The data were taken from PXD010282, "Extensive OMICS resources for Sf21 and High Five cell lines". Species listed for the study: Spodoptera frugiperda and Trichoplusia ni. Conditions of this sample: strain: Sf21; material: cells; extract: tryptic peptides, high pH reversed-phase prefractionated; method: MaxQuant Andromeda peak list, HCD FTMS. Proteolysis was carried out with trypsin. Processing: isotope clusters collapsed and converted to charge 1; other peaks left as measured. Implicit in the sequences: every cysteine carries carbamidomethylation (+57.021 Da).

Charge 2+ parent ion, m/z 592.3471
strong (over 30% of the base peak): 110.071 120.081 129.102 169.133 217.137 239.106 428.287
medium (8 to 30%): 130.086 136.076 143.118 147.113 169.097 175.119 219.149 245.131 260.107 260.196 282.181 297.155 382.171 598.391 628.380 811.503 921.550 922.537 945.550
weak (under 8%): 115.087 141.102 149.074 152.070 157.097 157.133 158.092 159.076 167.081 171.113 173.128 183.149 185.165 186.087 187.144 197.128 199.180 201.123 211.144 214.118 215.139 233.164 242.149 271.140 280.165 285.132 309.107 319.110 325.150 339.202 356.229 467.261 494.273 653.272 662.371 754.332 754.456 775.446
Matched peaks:
mz,ion
147.113,y1 +K
260.196,y2 +I
428.287,y4 +PA
598.391,y6 +GI
811.503,y9 +GGV
245.131,b2 +LM
129.102,y1-H2O
130.086,y1-NH3
922.537,y10-NH3
217.137,a2
214.118,internal GGV
271.140,internal GGVG
282.181,internal IPA
339.202,internal GIPA
Ranked matches: {"LMQGGVGIPAIK": 0.99}
Chemical formula: C53H94N14O14S | Monoisotopic mass: 1182.6795 Da | Precursor mass error: +0.2 ppm | Share of listed intensity explained: 38% | Cleavages seen: 6 of 11 | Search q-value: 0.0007 | Measured neutral mass: 1182.680 Da | Order not fixed by the main ion series: L1-M2, G4-V6, G7-I8, P9-A10